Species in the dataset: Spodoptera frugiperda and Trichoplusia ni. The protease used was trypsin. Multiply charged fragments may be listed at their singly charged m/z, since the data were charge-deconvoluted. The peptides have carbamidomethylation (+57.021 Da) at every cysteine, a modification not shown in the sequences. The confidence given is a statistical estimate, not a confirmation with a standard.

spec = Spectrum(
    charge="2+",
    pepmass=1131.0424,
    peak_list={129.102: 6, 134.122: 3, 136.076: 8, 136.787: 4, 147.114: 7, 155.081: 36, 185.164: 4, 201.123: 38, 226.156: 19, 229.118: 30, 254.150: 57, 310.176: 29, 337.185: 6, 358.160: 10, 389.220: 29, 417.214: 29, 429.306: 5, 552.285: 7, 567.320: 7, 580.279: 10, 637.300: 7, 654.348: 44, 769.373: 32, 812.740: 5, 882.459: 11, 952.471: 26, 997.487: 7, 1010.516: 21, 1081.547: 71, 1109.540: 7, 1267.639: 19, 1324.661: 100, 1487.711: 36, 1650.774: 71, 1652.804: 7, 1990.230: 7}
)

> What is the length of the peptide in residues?
Residues: 20.

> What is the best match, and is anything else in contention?
DLEPGVYYGWAQLDSGTVYK, probability 0.99

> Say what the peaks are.
129.102 = y1-H2O, 136.076 = immonium Y, 147.114 = y1, 155.081 = PG internal, 201.123 = a2, 229.118 = b2, 254.150 = PGV internal, 310.176 = y2, 358.160 = b3, 417.214 = PGVY internal, 567.320 = y5, 580.279 = PGVYY internal, 637.300 = PGVYYG internal, 654.348 = y6, 769.373 = y7, 882.459 = y8, 952.471 = y17^2, 1010.516 = y9, 1081.547 = y10, 1267.639 = y11, 1324.661 = y12, 1487.711 = y13, 1650.774 = y14

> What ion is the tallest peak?
mz=1324.661; ion=y12; description=the last 12 residues (GWAQLDSGTVYK), charge 1+